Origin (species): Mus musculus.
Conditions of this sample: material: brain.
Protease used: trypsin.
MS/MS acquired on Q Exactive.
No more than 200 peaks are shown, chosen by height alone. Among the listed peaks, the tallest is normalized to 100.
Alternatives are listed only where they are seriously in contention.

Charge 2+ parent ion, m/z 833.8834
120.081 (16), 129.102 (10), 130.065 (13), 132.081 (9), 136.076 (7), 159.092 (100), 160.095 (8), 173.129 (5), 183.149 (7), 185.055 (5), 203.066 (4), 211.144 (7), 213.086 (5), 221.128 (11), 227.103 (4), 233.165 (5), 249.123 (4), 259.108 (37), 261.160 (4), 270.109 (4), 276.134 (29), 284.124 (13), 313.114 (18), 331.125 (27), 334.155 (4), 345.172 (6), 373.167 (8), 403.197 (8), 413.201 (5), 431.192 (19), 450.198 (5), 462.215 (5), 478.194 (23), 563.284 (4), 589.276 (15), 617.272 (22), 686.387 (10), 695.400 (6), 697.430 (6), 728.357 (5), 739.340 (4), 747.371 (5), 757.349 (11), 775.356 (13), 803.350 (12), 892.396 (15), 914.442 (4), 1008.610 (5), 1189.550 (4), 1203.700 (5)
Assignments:
| m/z | ion |
|---|---|
| 276.134 | y2 |
| 462.215 | y3 |
| 892.396 | y7 |
| 1189.550 | y10 |
| 203.066 | b2 |
| 331.125 | b3 |
| 478.194 | b4 |
| 775.356 | b7 |
| 185.055 | b2-H2O |
| 313.114 | b3-H2O |
| 757.349 | b7-H2O |
| 450.198 | a4 |
| 747.371 | a7 |
| 183.149 | int(IP-CO) |
| 211.144 | int(IP) |
| 213.086 | int(PD) |
| 284.124 | int(PDA) |
| 334.155 | int(FW) |
| 345.172 | int(WW-CO) |
| 373.167 | int(WW) |
| 413.201 | int(SIPD) |
| 431.192 | int(PDAF) |
| 617.272 | int(PDAFW) |
| 803.350 | int(PDAFWW) |
| 120.081 | imm. F |
| 159.092 | imm. W |
| 160.095 | imm. W M+1 |
Call: DSQFPSIPDAFWWA (prob. 85%)
PTMs: none | Elemental formula: C81H103N17O22 | Precursor mass error: +3.5 ppm | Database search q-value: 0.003 | Protein: Potassium voltage-gated channel subfamily A member 2 (Kcna2, P63141) | Protein positions: 355-368 | Observed mass: 1665.752 Da | Termini: one end was not made by the enzyme